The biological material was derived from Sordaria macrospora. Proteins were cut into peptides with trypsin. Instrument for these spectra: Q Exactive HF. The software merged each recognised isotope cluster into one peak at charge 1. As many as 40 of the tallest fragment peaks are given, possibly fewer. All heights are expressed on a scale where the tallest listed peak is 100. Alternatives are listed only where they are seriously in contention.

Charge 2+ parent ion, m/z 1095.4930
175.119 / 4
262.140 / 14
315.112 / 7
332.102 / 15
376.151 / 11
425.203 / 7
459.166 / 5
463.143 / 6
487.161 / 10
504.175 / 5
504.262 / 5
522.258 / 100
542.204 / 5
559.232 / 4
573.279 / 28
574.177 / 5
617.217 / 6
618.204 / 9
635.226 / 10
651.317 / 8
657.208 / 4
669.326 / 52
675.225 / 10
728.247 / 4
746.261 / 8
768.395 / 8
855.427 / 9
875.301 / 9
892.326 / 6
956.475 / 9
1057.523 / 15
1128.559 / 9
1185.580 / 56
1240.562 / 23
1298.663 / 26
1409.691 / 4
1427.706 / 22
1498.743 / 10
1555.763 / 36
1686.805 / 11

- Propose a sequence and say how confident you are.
  ATC[+57.0215]GNMGAEIGATTSVFPYDK
Probability: 99%

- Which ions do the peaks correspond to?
  522.26 is y_4, 1185.58 is y_11, 669.33 is y_5, 1555.76 is y_15, 1298.66 is y_12, 1427.71 is y_13, 332.10 is internal-C[+57.0215]GN, 1057.52 is y_9, 262.14 is y_2, 376.15 is internal-PYD, 1686.81 is y_16, 635.23 is b_6, 1498.74 is y_14, 487.16 is b_5-NH3, 675.23 is b_7-NH3, 956.48 is y_8, 875.30 is b_9-NH3, 1128.56 is y_10, 855.43 is y_7, 618.20 is b_6-NH3, 651.32 is y_5-H2O, 768.40 is y_6, 746.26 is b_8-NH3, 425.20 is y_3, 315.11 is b_3-H2O, 617.22 is b_6-H2O, 892.33 is b_9, 463.14 is internal-C[+57.0215]GNM, 1409.69 is y_13-H2O

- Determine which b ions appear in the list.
  b6 and b9.

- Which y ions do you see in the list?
  y2, y3, y4, y5, y6, y7, y8, y9, y10, y11, y12, y13, y14, y15 and y16.

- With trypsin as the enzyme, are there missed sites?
  Zero.

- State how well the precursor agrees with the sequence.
  The calculated m/z is 1095.4957, so the error is -2.5 ppm.